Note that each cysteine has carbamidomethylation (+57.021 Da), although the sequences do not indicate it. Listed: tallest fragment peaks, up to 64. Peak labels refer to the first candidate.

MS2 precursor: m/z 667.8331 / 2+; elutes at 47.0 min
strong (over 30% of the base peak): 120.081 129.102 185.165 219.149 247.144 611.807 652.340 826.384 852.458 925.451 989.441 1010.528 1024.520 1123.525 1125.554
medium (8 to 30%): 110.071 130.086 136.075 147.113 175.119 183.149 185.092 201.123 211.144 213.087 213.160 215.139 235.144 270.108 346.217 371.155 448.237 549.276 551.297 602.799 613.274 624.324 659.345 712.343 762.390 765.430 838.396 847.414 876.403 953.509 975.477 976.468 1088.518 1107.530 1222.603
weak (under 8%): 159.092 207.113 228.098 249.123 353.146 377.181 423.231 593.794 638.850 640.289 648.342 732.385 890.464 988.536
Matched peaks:
y1 175.119
y5 613.274
y6 712.343
y7 826.384
y8 989.441
y9 1088.518
b2 247.144
y5-CH4SO 549.276
y6-CH4SO 648.342
y7-CH4SO 762.390
y8-CH4SO 925.451
y9-CH4SO 1024.520
a2 219.149
VYN internal 377.181
imm(F) 120.081
imm(Y) 136.075
Putative peptide: FVVYNVYM[+15.9949]AGR (almost certain, 99%)
Monoisotopic mass: 1333.6489 Da; Error: +2.1 ppm; Intensity explained: 37%; Bond coverage: 6 of 10; Precursor neutral mass: 1333.652 Da

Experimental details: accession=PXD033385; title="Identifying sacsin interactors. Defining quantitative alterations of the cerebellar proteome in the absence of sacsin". The study's record names Homo sapiens and Mus musculus. The sample: strain: C57BL/6; material: cerebellum; genotype: Sacs knockout; extract: whole tissue lysate (8 M urea); method: Orbitrap Exploris 480. Protease used: trypsin. The peptide ions were fragmented by HCD.